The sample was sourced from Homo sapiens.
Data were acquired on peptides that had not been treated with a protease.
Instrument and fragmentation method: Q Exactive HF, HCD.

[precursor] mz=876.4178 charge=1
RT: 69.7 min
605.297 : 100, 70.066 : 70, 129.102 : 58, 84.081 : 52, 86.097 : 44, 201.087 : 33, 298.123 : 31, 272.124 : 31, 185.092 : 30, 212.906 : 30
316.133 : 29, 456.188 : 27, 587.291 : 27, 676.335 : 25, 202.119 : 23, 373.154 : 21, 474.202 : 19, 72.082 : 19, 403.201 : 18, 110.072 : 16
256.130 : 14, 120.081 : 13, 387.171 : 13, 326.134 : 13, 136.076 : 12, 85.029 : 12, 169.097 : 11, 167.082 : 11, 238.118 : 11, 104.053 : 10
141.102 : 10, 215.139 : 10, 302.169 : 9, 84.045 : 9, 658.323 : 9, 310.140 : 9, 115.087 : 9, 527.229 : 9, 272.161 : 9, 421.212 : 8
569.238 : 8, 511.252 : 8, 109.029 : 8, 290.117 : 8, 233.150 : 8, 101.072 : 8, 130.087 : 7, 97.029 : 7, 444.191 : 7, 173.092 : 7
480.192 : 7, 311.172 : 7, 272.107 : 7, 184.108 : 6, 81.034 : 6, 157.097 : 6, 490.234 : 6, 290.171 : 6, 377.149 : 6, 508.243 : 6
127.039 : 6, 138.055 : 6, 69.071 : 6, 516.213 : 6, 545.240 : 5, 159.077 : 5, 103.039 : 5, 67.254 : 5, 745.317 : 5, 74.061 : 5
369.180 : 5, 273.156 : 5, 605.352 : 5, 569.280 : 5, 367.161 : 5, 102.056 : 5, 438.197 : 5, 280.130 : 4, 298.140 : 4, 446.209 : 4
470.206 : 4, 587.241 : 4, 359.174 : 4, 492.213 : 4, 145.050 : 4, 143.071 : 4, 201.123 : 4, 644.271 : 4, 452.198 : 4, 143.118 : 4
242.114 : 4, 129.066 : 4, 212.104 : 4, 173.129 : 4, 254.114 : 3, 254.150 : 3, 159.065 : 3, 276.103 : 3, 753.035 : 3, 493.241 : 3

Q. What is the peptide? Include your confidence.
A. {"AEAPSMGTL": 0.99}

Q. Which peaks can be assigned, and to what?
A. 233.150 is y2, 290.171 is y3, 421.212 is y4, 508.243 is y5, 605.297 is y6, 676.335 is y7, 201.087 is b2, 272.124 is b3, 369.180 is b4, 644.271 is b7, 745.317 is b8, 215.139 is y2-H2O, 272.161 is y3-H2O, 403.201 is y4-H2O, 490.234 is y5-H2O, 587.291 is y6-H2O, 658.323 is y7-H2O, 438.197 is b5-H2O, 569.238 is b6-H2O, 173.092 is a2, 238.118 is internal APS-H2O, 256.130 is internal APS, 272.107 is internal MGT-H2O, 276.103 is internal SMG, 280.130 is internal EAP-H2O, 290.117 is internal MGT, 298.123 is internal PSM-H2O, 298.140 is internal EAP, 316.133 is internal PSM, 373.154 is internal PSMG, 377.149 is internal SMGT, 387.171 is internal APSM, 474.202 is internal PSMGT, 70.066 is P immonium, 74.061 is T immonium, 84.045 is E-H2O immonium, 86.097 is L/I immonium, 102.056 is E immonium, 104.053 is M immonium